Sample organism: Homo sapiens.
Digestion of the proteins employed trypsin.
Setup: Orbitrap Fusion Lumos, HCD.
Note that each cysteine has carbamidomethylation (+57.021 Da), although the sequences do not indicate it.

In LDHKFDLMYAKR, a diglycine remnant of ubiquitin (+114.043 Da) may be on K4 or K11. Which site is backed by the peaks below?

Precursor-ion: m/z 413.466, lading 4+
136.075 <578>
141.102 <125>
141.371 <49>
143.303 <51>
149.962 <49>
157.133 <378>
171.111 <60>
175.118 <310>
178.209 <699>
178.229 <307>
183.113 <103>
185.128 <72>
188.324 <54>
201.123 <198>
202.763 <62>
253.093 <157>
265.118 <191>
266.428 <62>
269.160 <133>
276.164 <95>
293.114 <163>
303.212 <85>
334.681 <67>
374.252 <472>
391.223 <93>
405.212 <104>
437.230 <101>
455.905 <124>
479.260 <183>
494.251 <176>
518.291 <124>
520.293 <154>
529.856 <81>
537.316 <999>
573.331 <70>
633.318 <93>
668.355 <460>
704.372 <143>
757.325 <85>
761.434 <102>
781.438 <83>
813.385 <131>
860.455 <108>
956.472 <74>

The modification sits at K4, so the peptide is LDHK(+114.04)FDLMYAKR. The fragment evidence, y3 at 374.252, y4 at 537.316 and y5 at 668.355, agrees with K4 but not with K11.

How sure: near certain
Fragment annotation: 175.118 -> y1 | 303.212 -> y2 | 374.252 -> y3 | 537.316 -> y4 | 269.160 -> y4^2 | 668.355 -> y5 | 334.681 -> y5^2 | 781.438 -> y6 | 391.223 -> y6^2 | 520.293 -> y4-NH3 | 201.123 -> a2 | 253.093 -> internal-DH | 136.075 -> imm(Y)